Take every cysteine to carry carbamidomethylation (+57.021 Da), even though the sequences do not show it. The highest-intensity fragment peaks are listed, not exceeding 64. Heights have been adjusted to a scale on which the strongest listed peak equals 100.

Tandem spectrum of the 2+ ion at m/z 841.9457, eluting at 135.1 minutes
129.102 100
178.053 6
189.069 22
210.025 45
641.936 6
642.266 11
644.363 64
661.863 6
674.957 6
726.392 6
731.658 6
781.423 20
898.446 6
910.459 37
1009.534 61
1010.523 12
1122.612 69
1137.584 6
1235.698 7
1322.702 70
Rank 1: GMATSLLVEHPLTGEK
Reliability: 99%
Next best: none close
Mods: none
Calculated monoisotopic mass: 1681.8709 Da
Matched intensity: 68%
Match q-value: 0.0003
Observed mass: 1681.877 Da
Annotation:
129.102 100 y1-18
178.053 6 ?
189.069 22 b2
210.025 45 ?
641.936 6 ?
642.266 11 ?
644.363 64 y6
661.863 6 y12(2+)
674.957 6 ?
726.392 6 ?
731.658 6 ?
781.423 20 y7
898.446 6 ?
910.459 37 y8
1009.534 61 y9
1010.523 12 ?
1122.612 69 y10
1137.584 6 ?
1235.698 7 y11
1322.702 70 ?

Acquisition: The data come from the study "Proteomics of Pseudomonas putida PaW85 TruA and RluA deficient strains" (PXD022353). The sample analysed here came from Pseudomonas putida KT2440. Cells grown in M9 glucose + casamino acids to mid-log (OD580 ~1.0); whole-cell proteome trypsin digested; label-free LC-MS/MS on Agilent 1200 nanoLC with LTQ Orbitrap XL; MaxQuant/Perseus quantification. Sample details: strain: PaW85 (KT2440 isogenic); material: whole cells; genotype: wild type; medium: M9 glucose + casamino acids; time: mid-log phase. Enzymatic digestion was performed using trypsin. Mass spectrometer used: LTQ Orbitrap XL.